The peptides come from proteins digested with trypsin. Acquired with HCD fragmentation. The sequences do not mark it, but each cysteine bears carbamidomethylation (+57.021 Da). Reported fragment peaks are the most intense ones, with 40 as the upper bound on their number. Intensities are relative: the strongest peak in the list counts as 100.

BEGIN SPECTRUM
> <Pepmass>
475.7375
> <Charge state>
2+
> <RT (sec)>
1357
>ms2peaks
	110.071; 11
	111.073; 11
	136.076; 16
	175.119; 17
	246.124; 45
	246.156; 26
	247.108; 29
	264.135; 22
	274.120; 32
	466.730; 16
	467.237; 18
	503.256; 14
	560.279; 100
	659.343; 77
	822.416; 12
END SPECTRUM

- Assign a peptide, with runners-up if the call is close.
  QYVGGAEAR
P(correct): 0.99
Could also be: -

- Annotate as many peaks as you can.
  y1: 175.119
y2: 246.156
y5: 503.256
y6: 560.279
y7: 659.343
y8: 822.416
b2-H2O: 274.120
a2: 264.135
p-H2O²⁺: 466.730
immonium Y: 136.076

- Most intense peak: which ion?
  m/z 560.279 represents y6, namely the last 6 residues (GGAEAR), charge 1+.

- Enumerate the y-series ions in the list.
  y1, y2, y5, y6, y7 and y8.

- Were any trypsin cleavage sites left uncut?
  Zero.